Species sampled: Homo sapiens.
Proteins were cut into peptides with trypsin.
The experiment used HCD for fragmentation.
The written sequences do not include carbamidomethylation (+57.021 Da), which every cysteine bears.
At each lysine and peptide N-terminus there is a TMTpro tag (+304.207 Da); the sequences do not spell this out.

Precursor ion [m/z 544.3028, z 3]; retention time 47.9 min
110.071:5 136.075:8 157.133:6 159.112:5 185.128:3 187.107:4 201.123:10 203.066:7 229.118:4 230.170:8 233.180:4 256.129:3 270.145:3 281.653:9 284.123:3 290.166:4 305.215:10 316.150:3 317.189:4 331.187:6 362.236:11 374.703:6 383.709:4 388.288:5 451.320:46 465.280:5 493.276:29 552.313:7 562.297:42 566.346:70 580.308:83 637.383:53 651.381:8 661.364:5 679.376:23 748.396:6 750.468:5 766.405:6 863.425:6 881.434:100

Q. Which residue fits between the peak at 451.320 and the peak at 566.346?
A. The two peaks differ by 115.026; this matches aspartate (D), residue mass 115.027.

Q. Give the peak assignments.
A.
y1 451.320
y2 566.346
y3 637.383
y4 750.468
b1 362.236
b2 493.276
b3 580.308
b4 679.376
b5 766.405
b6 881.434
b3-H2O 562.297
b4-H2O 661.364
b5-H2O 748.396
b6-H2O 863.425
a2 465.280
a3 552.313
a4 651.381
int(LA-CO) 157.133
int(SV-CO) 159.112
int(LA) 185.128
int(SV) 187.107
int(DL-CO) 201.123
int(SD) 203.066
int(DL) 229.118
int(SDL) 316.150
tag ion 305.215

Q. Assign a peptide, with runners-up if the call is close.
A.
1. GMSVSDLADK: firm

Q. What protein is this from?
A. MICOS complex subunit MIC60 (IMMT, Q16891), residues 386 to 395.